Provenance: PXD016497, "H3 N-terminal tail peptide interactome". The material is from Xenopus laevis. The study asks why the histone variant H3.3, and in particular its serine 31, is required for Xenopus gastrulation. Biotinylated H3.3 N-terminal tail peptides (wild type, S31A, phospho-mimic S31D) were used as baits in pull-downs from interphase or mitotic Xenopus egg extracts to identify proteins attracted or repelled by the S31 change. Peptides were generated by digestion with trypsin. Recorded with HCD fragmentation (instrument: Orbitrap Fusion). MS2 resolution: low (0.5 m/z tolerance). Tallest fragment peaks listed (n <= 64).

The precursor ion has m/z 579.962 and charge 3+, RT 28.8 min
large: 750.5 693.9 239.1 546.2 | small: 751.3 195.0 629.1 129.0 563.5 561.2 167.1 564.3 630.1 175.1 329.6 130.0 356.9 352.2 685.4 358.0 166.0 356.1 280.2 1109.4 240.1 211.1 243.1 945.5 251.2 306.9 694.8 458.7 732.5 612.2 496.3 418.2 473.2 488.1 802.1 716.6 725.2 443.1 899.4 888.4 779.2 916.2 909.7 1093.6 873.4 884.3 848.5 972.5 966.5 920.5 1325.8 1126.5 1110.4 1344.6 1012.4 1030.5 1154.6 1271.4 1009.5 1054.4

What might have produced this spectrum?
THLEMPLEENVNRR (99%)

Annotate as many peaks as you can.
{"y1+": 175.1, "y2++": 166.0, "y5++": 329.6, "y7++": 458.7, "y9+": 1126.5, "y10++": 629.1, "y11++": 693.9, "y12++": 750.5, "y13+++": 546.2, "b2+": 239.1, "b3+": 352.2, "b5+": 612.2, "y7-NH3+": 899.4, "a2+": 211.1}

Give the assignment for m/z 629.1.
The peak at m/z 629.1 comes from y10++, that is, the last 10 residues (MPLEENVNRR), charge 2+.